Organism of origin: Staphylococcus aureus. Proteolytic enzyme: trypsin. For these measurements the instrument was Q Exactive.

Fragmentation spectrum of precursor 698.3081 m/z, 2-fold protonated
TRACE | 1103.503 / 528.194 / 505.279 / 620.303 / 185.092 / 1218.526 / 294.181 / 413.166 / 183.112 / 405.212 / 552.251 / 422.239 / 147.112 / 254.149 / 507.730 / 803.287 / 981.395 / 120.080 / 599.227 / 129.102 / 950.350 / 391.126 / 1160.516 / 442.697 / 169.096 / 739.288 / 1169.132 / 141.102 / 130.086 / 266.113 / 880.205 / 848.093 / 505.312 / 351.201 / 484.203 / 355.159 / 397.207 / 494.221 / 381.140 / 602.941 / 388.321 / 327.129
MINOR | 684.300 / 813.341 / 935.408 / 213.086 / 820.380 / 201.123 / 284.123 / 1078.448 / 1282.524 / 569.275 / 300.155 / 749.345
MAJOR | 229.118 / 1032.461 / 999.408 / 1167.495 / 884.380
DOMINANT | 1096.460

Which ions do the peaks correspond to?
{"1096.460": "y9", "229.118": "b2", "1032.461": "y9-CH4SO", "999.408": "y8", "1167.495": "y10", "884.380": "y7", "684.300": "y5", "813.341": "y6", "935.408": "y8-CH4SO", "213.086": "int(PD)", "820.380": "y7-CH4SO", "201.123": "a2", "284.123": "int(DAP)", "1078.448": "y9-H2O", "1282.524": "y11", "569.275": "y4", "300.155": "b3", "749.345": "y6-CH4SO", "1103.503": "y10-CH4SO", "528.194": "int(PDAED)", "505.279": "y4-CH4SO", "620.303": "y5-CH4SO", "185.092": "int(PD-CO)", "1218.526": "y11-CH4SO", "294.181": "y2", "413.166": "int(PDAE)", "405.212": "y3-NH3", "552.251": "y4-NH3", "422.239": "y3", "147.112": "y1", "981.395": "y8-H2O", "120.080": "immonium F", "129.102": "y1-H2O", "391.126": "int(DM(ox)Q)", "442.697": "y7(2+)", "169.096": "int(AP)", "141.102": "int(AP-CO)", "130.086": "y1-NH3", "355.159": "int(APDA)", "397.207": "b4", "494.221": "b5-H2O"}

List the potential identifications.
* IDAPDAEDM(ox)QFK (0.99)

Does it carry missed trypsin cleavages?
No.